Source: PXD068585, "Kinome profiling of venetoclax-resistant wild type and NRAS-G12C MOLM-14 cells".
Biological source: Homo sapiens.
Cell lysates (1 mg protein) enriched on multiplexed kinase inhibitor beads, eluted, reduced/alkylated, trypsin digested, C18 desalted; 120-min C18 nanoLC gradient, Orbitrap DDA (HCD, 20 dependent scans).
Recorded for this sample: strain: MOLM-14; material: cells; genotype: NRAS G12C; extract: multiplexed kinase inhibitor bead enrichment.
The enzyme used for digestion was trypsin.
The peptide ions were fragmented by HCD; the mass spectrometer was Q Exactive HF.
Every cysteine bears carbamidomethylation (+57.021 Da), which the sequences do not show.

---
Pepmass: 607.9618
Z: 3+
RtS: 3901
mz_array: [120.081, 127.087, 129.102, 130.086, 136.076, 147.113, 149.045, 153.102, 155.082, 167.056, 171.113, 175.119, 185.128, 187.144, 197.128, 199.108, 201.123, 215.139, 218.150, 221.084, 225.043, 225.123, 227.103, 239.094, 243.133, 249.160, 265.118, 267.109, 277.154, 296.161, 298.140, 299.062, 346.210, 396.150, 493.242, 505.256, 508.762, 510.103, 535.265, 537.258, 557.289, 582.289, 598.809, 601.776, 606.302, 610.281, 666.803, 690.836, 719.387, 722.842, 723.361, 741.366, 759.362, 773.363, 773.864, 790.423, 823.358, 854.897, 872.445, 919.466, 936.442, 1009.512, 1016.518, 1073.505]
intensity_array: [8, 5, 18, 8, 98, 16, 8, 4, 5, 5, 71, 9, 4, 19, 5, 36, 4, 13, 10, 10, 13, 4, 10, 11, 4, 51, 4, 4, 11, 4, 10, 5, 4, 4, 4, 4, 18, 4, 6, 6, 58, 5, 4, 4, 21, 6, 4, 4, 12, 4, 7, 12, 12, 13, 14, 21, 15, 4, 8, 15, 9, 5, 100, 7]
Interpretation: LYTLEEHLSNEM(+15.99)QAK
Match probability: 0.99
Precursor error: +1.2 ppm; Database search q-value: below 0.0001; From protein: Rho-associated protein kinase 2 (ROCK2, O75116); Precursor neutral mass: 1820.864 Da
Explained peaks: y(1) (147.113), y(2) (218.150), y(3) (346.210), y(4) (493.242), y(7) (823.358), y(8) (936.442), y(9) (1073.505), y(9)++ (537.258), y(10)++ (601.776), y(12)++ (722.842), y(13)++ (773.363), y(14)++ (854.897), b(2) (277.154), y(1)-H2O (129.102), y(1)-NH3 (130.086), y(2)-NH3 (201.123), y(7)-CH4SO (759.362), y(8)-CH4SO (872.445), y(9)-CH4SO (1009.512), y(9)-CH4SO++ (505.256), y(12)-CH4SO++ (690.836), y(13)-CH4SO++ (741.366), a(2) (249.160), int(EEH) (396.150), Imm-Y (136.076), y(13)++ 13C (773.864)
Apparently also in the isolation window: TPPEAIALCSR [z=2] - y(1) (175.119), b(2) (199.108), b(3) (296.161), y(4) (535.265), y(5) (606.302), y(6) (719.387), y(7) (790.423), y(8) (919.466), y(9) (1016.518)